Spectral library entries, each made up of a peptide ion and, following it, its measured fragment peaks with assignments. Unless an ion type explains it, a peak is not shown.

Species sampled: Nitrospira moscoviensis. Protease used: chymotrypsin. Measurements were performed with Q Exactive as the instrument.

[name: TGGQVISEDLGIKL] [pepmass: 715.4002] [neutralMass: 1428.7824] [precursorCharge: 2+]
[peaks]
> 101.0716 | 31 imm(Q)
> 115.0506 | 12 int(GG)
> 131.0818 | 21 a2
> 132.1019 | 8 y1
> 141.0660 | 8 b2-H2O
> 159.0767 | 80 b2
> 183.1134 | 11 int(IS-H2O)
> 186.0877 | 68 int(GQ)
> 198.0875 | 9 b3-H2O
> 200.1394 | 8 int(QV-CO)
> 201.1236 | 15 int(IS)
> 216.0981 | 39 b3
> 228.1347 | 9 int(QV)
> 242.1869 | 13 y2-H2O
> 243.1095 | 43 int(GGQ)
> 243.1692 | 11 y2-NH3
> 260.1972 | 86 y2
> 285.1562 | 13 int(GQV)
> 286.1391 | 12 int(DLG)
> 316.1625 | 15 a4
> 326.1462 | 14 b4-H2O
> 327.1299 | 11 b4-NH3
> 332.1093 | 18 int(SED)
> 342.1759 | 9 int(GGQV)
> 344.1569 | 100 b4
> 373.2812 | 10 y3
> 399.2274 | 9 int(DLGI)
> 415.2305 | 22 a5
> 425.2144 | 14 b5-H2O
> 426.1982 | 21 b5-NH3
> 430.3032 | 31 y4
> 443.2260 | 36 b5
> 445.1927 | 14 int(ISED)
> 543.3870 | 27 y5
> 658.4154 | 12 y6
> 787.4581 | 9 y7
> 874.4888 | 62 y8
> 987.5735 | 53 y9
> 1086.6418 | 25 y10
Confidence: 99%